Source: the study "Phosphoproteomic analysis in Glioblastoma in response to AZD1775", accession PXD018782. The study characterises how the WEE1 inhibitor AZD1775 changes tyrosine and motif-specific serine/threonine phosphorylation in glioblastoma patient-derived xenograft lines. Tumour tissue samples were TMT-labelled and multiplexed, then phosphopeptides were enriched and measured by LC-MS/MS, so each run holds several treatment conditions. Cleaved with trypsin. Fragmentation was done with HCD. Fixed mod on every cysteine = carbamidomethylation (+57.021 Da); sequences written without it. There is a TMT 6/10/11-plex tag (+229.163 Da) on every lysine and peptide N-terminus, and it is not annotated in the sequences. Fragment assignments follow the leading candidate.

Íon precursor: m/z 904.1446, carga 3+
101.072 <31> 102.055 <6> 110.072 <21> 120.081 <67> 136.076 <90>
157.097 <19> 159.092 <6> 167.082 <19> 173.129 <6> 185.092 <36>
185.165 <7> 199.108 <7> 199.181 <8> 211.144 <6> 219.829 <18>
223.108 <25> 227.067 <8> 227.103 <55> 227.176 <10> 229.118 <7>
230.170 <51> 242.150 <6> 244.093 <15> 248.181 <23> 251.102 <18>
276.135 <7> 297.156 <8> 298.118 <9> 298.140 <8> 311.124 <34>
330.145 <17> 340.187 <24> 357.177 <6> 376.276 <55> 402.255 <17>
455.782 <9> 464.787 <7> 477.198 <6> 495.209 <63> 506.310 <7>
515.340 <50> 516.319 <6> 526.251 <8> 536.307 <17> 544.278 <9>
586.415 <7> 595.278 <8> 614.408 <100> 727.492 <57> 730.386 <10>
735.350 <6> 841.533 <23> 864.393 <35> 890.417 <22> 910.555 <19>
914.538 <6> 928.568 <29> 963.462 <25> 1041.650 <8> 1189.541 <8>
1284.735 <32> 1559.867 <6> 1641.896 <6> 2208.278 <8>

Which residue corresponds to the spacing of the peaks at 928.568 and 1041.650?
Between the peaks lies a gap of 113.082, matching leucine or isoleucine (L/I), for which the residue mass is 113.084.

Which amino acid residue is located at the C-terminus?
Glutamate, i.e. E.

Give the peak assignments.
311.124 y2 +YE; 495.209 y4 +PS; 402.255 b2 +AT; 515.340 b3 +L; 614.408 b4 +V; 727.492 b5 +L; 841.533 b6 +N; 928.568 b7 +S; 1041.650 b8 +L; 1284.735 b10 +QD; 1559.867 b12 +FQ; 477.198 y4-H2O; 910.555 b7-H2O; 586.415 a4; 157.097 internal PS-CO; 167.082 internal PS-H2O; 185.092 internal PS; 199.108 internal PE-CO; 211.144 internal LP; 223.108 internal SY-CO; 227.103 internal PE; 242.150 internal LQ; 244.093 internal QD; 251.102 internal SY; 276.135 internal FQ; 340.187 internal PEL; 357.177 internal LQD; 544.278 internal PELFG; 101.072 imm Q; 102.055 imm E; 120.081 imm F; 136.076 imm Y; 230.170 tag ion

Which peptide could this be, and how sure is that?
1) ATLVLNSLQDFQPELFGLPSYE | 99%

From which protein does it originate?
Pseudouridine-5'-phosphatase (PUDP, Q08623), residues 207 to 228.

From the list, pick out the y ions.
y2 and y4.

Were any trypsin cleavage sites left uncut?
No missed sites.